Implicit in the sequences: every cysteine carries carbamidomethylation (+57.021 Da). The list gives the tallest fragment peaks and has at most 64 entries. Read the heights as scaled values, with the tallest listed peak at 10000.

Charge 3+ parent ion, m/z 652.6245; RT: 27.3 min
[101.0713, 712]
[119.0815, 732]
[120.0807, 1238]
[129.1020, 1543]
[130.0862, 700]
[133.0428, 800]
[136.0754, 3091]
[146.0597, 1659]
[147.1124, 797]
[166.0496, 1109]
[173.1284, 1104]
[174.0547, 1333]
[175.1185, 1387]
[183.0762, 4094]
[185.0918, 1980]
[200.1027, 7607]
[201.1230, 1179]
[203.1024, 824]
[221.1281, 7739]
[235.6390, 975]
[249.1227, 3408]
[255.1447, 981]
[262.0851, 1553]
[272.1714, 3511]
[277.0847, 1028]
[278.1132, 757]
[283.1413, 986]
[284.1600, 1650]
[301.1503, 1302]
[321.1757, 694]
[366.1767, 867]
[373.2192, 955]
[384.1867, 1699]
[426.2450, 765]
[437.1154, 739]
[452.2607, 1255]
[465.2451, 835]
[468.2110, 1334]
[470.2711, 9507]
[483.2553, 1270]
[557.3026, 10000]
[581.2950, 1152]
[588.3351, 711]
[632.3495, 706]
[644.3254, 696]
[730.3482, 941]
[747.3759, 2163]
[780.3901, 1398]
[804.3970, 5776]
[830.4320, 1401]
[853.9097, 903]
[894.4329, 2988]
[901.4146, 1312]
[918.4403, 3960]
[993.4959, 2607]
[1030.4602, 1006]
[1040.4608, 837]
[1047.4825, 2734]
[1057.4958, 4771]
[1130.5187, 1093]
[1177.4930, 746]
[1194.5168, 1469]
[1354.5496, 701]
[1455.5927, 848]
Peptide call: AQTTVTCM(ox)ENGW(kyn)SPTPR (90%)
PTMs: oxidation on M8 and oxidation to kynurenine on W12
Elemental formula: C79H126N24O30S2
Monoisotopic mass: 1954.8513 Da
Mass error: +0.2 ppm
Protein: Complement factor H (CFH, P08603)
Organism: Homo sapiens
Observed mass: 1954.852 Da
Labelled peaks: imm. Q = 101.0713; imm. C(cam) = 133.0428; TV-CO internal = 173.1284; y1 = 175.1185; b2-NH3 = 183.0762; SP internal = 185.0918; b2 = 200.1027; TV internal = 201.1230; TT internal = 203.1024; y4²⁺ = 235.6390; y2-NH3 = 255.1447; TC internal = 262.0851; y2 = 272.1714; M(ox)E internal = 277.0847; W(kyn)S internal = 278.1132; b3-H2O = 283.1413; b3 = 301.1503; y3 = 373.2192; b4-H2O = 384.1867; CM(ox)E internal = 437.1154; y4-H2O = 452.2607; y4 = 470.2711; b5-H2O = 483.2553; y5 = 557.3026; y6-NH3 = 730.3482; y6 = 747.3759; y7 = 804.3970; y8-NH3 = 901.4146; y8 = 918.4403; y9-NH3 = 1030.4602; y9 = 1047.4825; y10-CH4SO = 1130.5187; y10-NH3 = 1177.4930; y10 = 1194.5168; y11 = 1354.5496; y12 = 1455.5927

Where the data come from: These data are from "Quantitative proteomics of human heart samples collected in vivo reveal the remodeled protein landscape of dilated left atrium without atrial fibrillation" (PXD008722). This sample is of Homo sapiens origin. Recorded for this sample: material: right atrium biopsy; clinical group: mitral valve regurgitation; fraction: 11. Digestion enzyme: trypsin. Instrument and fragmentation method: Q Exactive, HCD.